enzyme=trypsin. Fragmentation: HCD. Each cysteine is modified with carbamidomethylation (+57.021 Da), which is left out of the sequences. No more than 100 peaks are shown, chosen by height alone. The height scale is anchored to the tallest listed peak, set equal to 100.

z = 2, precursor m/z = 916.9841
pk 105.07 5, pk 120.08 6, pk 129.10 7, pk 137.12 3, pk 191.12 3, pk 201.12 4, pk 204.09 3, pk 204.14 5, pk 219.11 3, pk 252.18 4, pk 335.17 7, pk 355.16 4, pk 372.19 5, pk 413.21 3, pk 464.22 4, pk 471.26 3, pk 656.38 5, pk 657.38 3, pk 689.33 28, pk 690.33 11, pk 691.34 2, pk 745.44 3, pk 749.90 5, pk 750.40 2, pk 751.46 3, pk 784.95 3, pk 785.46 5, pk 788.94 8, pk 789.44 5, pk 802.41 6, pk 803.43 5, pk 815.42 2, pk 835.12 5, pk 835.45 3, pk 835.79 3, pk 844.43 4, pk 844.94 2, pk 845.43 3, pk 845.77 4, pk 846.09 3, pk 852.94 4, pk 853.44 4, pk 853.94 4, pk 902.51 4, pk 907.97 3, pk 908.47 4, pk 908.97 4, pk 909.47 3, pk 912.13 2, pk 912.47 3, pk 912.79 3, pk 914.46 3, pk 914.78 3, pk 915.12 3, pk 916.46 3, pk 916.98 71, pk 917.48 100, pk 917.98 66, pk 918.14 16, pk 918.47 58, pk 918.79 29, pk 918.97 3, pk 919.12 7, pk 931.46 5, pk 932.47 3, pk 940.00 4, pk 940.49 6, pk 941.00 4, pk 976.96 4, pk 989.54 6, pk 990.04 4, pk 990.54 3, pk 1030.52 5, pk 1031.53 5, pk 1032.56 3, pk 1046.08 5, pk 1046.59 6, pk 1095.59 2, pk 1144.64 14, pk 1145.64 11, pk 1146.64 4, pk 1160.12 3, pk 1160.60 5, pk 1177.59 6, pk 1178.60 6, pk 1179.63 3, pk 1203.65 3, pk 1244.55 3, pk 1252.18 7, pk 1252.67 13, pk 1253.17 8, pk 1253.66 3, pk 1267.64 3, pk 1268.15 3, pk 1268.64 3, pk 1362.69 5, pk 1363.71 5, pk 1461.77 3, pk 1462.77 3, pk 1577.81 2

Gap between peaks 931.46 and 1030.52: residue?
Gap 99.06: valine (V), residue mass 99.07.

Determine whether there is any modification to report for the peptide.
No reportable modification.

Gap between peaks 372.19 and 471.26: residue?
The interval measures 99.07 and matches valine (V), residue mass 99.07.

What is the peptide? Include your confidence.
KQDVGKFVELPGAEMGK [99%]

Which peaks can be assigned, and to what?
120.08  imm. F
129.10  y1-H2O
204.14  y2
335.17  y3
355.16  b3-NH3
372.19  b3
464.22  y4
471.26  b4
656.38  b6
689.33  y7
690.33  y7 13C
749.90  b14(2+)
750.40  b14(2+) 13C
802.41  y8
815.42  b15(2+)
844.43  y16-NH3(2+)
844.94  y16-NH3(2+) 13C
852.94  y16(2+)
853.44  y16(2+) 13C
853.94  y16(2+) 13C2
902.51  b8
907.97  p-H2O(2+)
908.47  p-NH3(2+)
908.97  p-NH3(2+) 13C
909.47  p-NH3(2+) 13C2
916.98  p(2+)
917.48  p(2+) 13C
917.98  p(2+) 13C2
931.46  y9
932.47  y9 13C
1030.52  y10
1144.64  b10
1145.64  b10 13C
1146.64  b10 13C2
1177.59  y11
1178.60  y11 13C
1362.69  y13
1461.77  y14
1462.77  y14 13C

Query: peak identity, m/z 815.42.
Assignment for m/z 815.42: b15(2+), i.e. the first 15 residues (KQDVGKFVELPGAEM), charge 2+.

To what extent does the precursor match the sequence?
Theoretical m/z = 916.9824, thus error = +1.9 ppm.

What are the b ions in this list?
b3, b4, b6, b8, b10, b14 and b15.

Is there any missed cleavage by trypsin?
The missed-cleavage count is 2, with no cut after K1 and K6.